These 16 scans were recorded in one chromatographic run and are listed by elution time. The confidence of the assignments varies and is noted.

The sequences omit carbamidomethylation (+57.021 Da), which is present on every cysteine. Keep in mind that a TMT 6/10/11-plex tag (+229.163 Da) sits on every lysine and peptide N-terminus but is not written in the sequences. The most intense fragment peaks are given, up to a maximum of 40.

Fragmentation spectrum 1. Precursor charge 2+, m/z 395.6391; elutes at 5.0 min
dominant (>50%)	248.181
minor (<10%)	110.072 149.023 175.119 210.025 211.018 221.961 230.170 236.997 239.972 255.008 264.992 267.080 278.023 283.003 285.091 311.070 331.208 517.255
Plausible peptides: unknown

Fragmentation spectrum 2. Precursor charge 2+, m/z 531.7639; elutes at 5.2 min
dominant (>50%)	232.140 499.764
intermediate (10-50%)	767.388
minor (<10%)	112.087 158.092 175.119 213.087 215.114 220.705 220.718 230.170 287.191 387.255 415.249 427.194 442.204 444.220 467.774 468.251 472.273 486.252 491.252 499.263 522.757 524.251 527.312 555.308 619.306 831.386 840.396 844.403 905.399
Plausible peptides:
1) GQGM(+15.99)PDGR (0.95)
Precursor error: +0.5 ppm
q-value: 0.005
Identified fragments: 112.087 = Imm-R-NH3 | 158.092 = y1-NH3 | 175.119 = y1 | 215.114 = y2-NH3 | 230.170 = intact tag | 232.140 = y2 | 287.191 = b1 | 387.255 = a2 | 415.249 = b2 | 427.194 = y4-NH3 | 444.220 = y4 | 472.273 = b3 | 499.764 = precursor-CH4SO 2+ | 522.757 = precursor-H2O 2+ | 555.308 = b4-CH4SO | 619.306 = b4 | 767.388 = b6-CH4SO | 831.386 = b6

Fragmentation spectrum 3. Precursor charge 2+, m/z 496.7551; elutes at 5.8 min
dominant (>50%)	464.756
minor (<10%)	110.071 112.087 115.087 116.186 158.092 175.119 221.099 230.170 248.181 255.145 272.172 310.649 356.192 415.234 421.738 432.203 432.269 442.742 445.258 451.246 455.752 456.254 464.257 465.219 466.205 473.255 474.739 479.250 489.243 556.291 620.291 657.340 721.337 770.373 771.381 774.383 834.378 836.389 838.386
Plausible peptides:
1) GGEM(+15.99)TPR (0.80)
Identified fragments: 112.087 = Imm-R-NH3 | 158.092 = y1-NH3 | 175.119 = y1 | 230.170 = intact tag | 255.145 = y2-NH3 | 272.172 = y2 | 356.192 = y3-NH3 | 445.258 = a3 | 456.254 = y4-CH4SO | 464.756 = precursor-CH4SO 2+ | 473.255 = b3 | 556.291 = b4-CH4SO | 620.291 = b4 | 657.340 = b5-CH4SO | 721.337 = b5

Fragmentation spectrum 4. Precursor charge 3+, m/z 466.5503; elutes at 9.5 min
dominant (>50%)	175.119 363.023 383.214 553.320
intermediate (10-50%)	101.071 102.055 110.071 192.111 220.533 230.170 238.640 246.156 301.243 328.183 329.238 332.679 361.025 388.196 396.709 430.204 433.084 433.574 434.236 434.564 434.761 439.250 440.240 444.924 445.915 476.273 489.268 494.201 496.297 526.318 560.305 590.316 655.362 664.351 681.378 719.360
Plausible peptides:
1) GMAASEQGM(+15.99)DR (0.90)
Precursor error: +0.9 ppm
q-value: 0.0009
Identified fragments: 101.071 = Imm-Q | 102.055 = Imm-E | 175.119 = y1 | 230.170 = intact tag | 430.204 = y4-CH4SO | 489.268 = b3 | 494.201 = y4 | 560.305 = b4

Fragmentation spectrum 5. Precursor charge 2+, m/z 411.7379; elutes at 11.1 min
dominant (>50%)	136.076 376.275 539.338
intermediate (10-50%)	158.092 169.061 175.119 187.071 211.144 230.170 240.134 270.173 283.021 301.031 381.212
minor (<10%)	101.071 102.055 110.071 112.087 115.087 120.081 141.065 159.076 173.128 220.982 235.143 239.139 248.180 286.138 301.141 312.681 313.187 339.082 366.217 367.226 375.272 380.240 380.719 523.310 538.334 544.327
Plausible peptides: unassigned

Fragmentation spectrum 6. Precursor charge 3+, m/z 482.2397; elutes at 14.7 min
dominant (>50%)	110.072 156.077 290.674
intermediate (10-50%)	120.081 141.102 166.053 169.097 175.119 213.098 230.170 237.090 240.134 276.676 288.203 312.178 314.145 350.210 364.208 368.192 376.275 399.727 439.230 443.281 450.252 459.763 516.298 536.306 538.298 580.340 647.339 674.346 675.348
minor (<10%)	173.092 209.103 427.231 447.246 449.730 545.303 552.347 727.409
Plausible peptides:
1) TGAGMM(+15.99)DCK (0.85)
Precursor error: +3.2 ppm
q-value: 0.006
Identified fragments: 230.170 = intact tag | 376.275 = y1 | 516.298 = b4 | 536.306 = y2 | 647.339 = b5

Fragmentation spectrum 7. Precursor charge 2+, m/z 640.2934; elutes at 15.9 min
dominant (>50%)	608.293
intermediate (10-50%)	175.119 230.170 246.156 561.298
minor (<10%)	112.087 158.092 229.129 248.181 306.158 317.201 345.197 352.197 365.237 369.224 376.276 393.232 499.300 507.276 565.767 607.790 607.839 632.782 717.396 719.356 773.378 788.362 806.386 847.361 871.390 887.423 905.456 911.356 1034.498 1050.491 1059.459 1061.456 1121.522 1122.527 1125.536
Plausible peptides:
1) DM(+15.99)AGMCPPR (0.80)
2) DMAGM(+15.99)CPPR (0.10)
Identified fragments for the first candidate: 112.087 = Imm-R-NH3 | 158.092 = y1-NH3 | 175.119 = y1 | 230.170 = intact tag | 317.201 = a1 | 345.197 = b1 | 352.197 = y3-NH3 | 369.224 = y3 | 608.293 = precursor-CH4SO 2+ | 847.361 = b6-CH4SO | 871.390 = y8-CH4SO | 911.356 = b6

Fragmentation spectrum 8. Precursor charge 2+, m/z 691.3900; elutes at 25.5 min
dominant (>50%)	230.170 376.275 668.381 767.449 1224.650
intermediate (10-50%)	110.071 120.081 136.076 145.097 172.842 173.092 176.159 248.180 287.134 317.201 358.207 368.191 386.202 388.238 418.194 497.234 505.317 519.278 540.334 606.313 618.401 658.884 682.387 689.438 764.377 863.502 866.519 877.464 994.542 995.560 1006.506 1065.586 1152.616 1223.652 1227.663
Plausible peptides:
1) SAMSSAIEK (0.99)
Precursor error: -2.5 ppm
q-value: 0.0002
Identified fragments: 230.170 = intact tag | 317.201 = b1 | 376.275 = y1 | 388.238 = b2 | 505.317 = y2 | 519.278 = b3 | 606.313 = b4 | 618.401 = y3 | 682.387 = precursor-H2O 2+ | 689.438 = y4 | 764.377 = b6 | 863.502 = y6 | 877.464 = b7 | 994.542 = y7 | 1006.506 = b8 | 1065.586 = y8

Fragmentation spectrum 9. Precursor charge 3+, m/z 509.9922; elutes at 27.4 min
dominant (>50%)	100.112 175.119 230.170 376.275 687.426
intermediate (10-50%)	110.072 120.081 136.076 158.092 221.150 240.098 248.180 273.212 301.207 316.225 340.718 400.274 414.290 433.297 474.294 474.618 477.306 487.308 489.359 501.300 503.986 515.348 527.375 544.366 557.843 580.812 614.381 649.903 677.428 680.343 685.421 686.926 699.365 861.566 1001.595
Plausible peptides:
1) ALLPSGEVKR (0.80)
Identified fragments: 158.092 = y1-NH3 | 175.119 = y1 | 230.170 = intact tag | 273.212 = a1 | 301.207 = b1 | 316.225 = y3 2+ | 414.290 = b2 | 501.300 = y7 2+ | 503.986 = precursor-H2O 3+ | 515.348 = y2-NH3 | 527.375 = b3 | 557.843 = y8 2+ | 614.381 = y9 2+ | 677.428 = b9 2+ | 1001.595 = y7

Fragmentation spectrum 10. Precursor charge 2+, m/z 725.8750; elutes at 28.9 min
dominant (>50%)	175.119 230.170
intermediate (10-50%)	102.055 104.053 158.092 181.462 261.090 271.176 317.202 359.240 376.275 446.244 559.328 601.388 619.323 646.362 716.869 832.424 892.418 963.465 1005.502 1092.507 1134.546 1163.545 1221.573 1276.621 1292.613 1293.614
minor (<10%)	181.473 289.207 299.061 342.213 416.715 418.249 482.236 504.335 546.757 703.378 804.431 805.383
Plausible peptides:
1) SELSGEMEAIR (0.99)
Precursor error: +1.2 ppm
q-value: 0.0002
Identified fragments: 102.055 = Imm-E | 104.053 = Imm-M | 158.092 = y1-NH3 | 175.119 = y1 | 230.170 = intact tag | 261.090 = internal EM | 271.176 = y2-NH3 | 289.207 = a1 | 317.202 = b1 | 342.213 = y3-NH3 | 359.240 = y3 | 418.249 = a2 | 446.244 = b2 | 559.328 = b3 | 619.323 = y5 | 646.362 = b4 | 703.378 = b5 | 716.869 = precursor-H2O 2+ | 804.431 = a6 | 805.383 = y7 | 832.424 = b6 | 892.418 = y8 | 963.465 = b7 | 1005.502 = y9 | 1092.507 = b8 | 1134.546 = y10 | 1163.545 = b9 | 1276.621 = b10

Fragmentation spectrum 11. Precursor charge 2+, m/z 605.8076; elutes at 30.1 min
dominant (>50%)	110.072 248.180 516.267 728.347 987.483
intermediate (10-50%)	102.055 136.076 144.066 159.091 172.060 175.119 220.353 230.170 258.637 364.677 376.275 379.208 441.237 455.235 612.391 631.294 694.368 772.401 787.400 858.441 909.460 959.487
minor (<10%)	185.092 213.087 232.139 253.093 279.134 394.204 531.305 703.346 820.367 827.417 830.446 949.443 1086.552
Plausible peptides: no confident match

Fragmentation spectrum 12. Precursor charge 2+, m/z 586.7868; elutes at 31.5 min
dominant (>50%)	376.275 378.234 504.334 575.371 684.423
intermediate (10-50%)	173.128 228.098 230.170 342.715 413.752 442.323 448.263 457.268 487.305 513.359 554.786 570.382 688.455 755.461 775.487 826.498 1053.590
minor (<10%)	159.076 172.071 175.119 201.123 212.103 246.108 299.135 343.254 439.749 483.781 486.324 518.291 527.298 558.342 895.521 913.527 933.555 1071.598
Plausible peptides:
1) IDM(+15.99)DFMR (0.55)
2) IDMDFM(+15.99)R (0.35)
Identified fragments for the first candidate: 175.119 = y1 | 230.170 = intact tag | 343.254 = b1 | 554.786 = precursor-CH4SO 2+
Probably mixed in: IVAGNAASASIAQK, charge 3, m/z 587.02; its peaks: 376.275 = y1 | 442.323 = b2 | 504.334 = y2 | 513.359 = b3 | 570.382 = b4 | 575.371 = y3 | 684.423 = b5 | 688.455 = y4 | 755.461 = b6 | 775.487 = y5 | 826.498 = b7 | 913.527 = b8 | 933.555 = y7 | 1071.598 = b10

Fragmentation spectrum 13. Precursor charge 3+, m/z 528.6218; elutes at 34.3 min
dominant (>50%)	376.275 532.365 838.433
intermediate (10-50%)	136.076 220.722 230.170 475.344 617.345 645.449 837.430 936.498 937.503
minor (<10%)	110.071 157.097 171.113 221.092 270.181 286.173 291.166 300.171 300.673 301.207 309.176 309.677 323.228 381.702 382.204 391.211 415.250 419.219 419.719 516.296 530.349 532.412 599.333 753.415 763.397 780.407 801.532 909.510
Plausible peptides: unassigned
Some peaks fit a peptide that may have been co-isolated: ANTTYGVIGVK, charge 3, m/z 527.65; its peaks: 376.275 = y1 | 415.250 = b2 | 475.344 = y2 | 516.296 = b3 | 532.365 = y3 | 617.345 = b4 | 645.449 = y4 | 780.407 = b5 | 837.430 = b6 | 936.498 = b7

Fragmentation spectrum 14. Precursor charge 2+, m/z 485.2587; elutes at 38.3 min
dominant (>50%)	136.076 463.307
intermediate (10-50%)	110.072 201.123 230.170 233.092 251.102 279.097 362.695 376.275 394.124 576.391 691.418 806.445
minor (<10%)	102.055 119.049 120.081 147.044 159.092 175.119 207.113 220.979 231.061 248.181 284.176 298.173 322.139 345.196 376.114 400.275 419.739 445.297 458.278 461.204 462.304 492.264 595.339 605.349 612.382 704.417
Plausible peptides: unassigned

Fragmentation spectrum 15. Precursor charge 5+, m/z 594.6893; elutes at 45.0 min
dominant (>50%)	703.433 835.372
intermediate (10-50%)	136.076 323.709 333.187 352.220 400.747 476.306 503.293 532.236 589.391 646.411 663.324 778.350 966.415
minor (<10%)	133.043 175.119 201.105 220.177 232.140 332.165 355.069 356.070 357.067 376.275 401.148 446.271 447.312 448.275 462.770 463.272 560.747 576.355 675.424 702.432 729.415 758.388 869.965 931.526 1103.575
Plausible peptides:
1) VADENVQAMDTAVSELETATEHSHR (0.60)
Identified fragments: 175.119 = y1 | 758.388 = b5
Probably mixed in: FVIGGPM(+15.99)GDCGLTGR, charge 3, m/z 594.64; its peaks: 232.140 = y2 | 333.187 = y3 | 446.271 = y4 | 476.306 = b2 | 503.293 = y5 | 589.391 = b3 | 646.411 = b4 | 663.324 = y6 | 703.433 = b5 | 778.350 = y7 | 835.372 = y8

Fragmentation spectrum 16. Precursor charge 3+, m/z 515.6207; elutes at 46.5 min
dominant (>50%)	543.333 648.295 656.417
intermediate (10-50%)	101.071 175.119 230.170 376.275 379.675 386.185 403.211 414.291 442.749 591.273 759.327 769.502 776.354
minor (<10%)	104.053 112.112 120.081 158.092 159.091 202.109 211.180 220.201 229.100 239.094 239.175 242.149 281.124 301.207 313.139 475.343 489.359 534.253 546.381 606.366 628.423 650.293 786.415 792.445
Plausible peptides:
1) AIELLQGGMPMR (0.99)
Precursor error: -1.0 ppm
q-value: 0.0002
Identified fragments: 101.071 = Imm-Q | 104.053 = Imm-M | 158.092 = y1-NH3 | 175.119 = y1 | 202.109 = y3 2+ | 229.100 = internal MP | 230.170 = intact tag | 242.149 = internal LQ | 301.207 = b1 | 386.185 = y3-NH3 | 403.211 = y3 | 414.291 = b2 | 534.253 = y4 | 543.333 = b3 | 591.273 = y5 | 628.423 = a4 | 648.295 = y6 | 656.417 = b4 | 759.327 = y7-NH3 | 769.502 = b5 | 776.354 = y7

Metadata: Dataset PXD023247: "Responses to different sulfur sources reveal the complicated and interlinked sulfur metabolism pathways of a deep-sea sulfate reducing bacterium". Source species: Oceanidesulfovibrio marinus. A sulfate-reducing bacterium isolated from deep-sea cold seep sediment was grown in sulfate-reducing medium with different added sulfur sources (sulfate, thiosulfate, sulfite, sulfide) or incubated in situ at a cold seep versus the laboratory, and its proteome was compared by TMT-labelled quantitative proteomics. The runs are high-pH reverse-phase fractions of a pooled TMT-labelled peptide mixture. Sample details: run type: fraction series; strain: CS1; material: cells. Enzyme used for proteolysis: trypsin. Fragment spectra were generated by HCD and measured on Q Exactive Plus.